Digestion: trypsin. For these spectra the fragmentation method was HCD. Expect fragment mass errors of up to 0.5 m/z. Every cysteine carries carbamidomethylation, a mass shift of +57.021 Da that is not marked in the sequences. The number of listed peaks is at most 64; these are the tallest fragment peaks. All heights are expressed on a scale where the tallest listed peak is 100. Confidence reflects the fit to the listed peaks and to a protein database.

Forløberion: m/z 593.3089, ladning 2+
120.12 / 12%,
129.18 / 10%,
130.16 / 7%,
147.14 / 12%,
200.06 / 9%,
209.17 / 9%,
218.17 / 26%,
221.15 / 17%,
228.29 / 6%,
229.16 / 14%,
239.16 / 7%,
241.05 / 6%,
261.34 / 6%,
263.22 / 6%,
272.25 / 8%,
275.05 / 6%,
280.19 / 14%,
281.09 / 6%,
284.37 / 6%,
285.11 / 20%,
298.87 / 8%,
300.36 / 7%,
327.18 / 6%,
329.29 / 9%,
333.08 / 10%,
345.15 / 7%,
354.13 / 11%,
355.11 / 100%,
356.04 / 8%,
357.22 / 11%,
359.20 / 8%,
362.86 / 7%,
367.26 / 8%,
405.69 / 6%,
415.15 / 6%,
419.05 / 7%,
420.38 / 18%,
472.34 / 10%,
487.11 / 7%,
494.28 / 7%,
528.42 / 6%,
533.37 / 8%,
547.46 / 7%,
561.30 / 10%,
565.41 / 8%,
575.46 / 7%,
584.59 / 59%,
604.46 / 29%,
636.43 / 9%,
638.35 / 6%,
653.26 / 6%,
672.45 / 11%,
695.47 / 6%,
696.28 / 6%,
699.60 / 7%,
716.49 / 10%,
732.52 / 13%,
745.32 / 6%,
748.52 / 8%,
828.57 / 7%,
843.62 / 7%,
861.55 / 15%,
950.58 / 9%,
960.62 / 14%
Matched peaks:
- y1, 147.14
- y2, 218.17
- y4, 420.38
- y5, 533.37
- y6, 604.46
- y7, 732.52
- y8, 861.55
- y9, 960.62
- y1-H2O, 129.18
- y8-H2O, 843.62
- b2-NH3, 209.17
- b5-NH3, 565.41
- b6-NH3, 636.43
- b7-H2O, 748.52
- b9-H2O, 950.58
- parent-H2O(2+), 584.59
ID: QPVEQALSDAK, probability 99%
Mods: none
Mass error: -0.4 ppm
Explained intensity: 34%
Backbone bonds with an ion: 8 of 10
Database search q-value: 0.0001
From protein: Chaperone protein DnaK (dnaK, Q9RY23)
Position in protein: 312-322
Species: Deinococcus radiodurans
Order taken from the database: Q1-P2, S8-D9